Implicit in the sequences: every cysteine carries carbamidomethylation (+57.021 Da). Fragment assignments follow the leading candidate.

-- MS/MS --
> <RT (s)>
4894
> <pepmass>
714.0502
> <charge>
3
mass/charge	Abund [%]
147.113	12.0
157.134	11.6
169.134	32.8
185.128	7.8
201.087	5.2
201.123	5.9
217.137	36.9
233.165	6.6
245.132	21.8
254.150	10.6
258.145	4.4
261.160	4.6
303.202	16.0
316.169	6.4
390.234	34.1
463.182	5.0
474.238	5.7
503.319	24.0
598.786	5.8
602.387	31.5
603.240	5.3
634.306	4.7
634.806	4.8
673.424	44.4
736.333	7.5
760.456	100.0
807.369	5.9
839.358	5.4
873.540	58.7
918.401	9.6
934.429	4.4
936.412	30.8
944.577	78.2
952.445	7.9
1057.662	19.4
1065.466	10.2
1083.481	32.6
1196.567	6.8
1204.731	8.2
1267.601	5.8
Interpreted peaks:
- y1 +K, 147.113
- y3 +GV, 303.202
- y4 +S, 390.234
- y5 +L, 503.319
- y6 +V, 602.387
- y7 +A, 673.424
- y8 +S, 760.456
- y9 +L, 873.540
- y10 +A, 944.577
- y11 +I, 1057.662
- y12 +F, 1204.731
- b2 +LM, 245.132
- b3 +A, 316.169
- b5 +SA, 474.238
- b7 +FD, 736.333
- b8 +A, 807.369
- b9 +E, 936.412
- b10 +F, 1083.481
- b11 +I, 1196.567
- b12 +A, 1267.601
- b9-H2O, 918.401
- b10-H2O, 1065.466
- a2, 217.137
- internal IA-CO, 157.134
- internal IA, 185.128
- internal AE, 201.087
- internal LS, 201.123
- internal FI-CO, 233.165
- internal SAV, 258.145
- internal FI, 261.160
- internal FDAE, 463.182
Ranking:
#1 LMASAFDAEFIALSAVLSGVK	almost certain, 99%
Modifications: none | Theoretical neutral mass: 2139.1286 Da | Error: +0.1 ppm | Intensity explained: 89% | Bond coverage: 16 of 20 | Source protein: Replication-associated recombination protein A (H16_A0763, Q0KDL0) | Location: 70-90 | Taxon: Cupriavidus necator | Residues whose order the peaks leave open: L1-M2, S4-A5, F6-D7, G19-V20

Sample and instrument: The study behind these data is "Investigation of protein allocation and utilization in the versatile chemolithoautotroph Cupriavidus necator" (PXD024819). Material from Cupriavidus necator H16 was analysed. Bead-beating lysis in urea/TEAB, DTT reduction, chloroacetamide alkylation, Lys-C and trypsin digestion, SPE cleanup; nanoLC C18 (50 cm) 90 min gradient on Q Exactive HF, data-dependent top-8 acquisition, label-free. Recorded for this sample: strain: H16 (DSM 428); genome: GCA_000009285.2; material: whole cells; setting: chemostat steady state; medium: minimal medium, ammonium limitation (fructose carbon source); dilution rate: 0.20 per hour. The protease used was trypsin. Instrument: Q Exactive HF (fragmentation by HCD).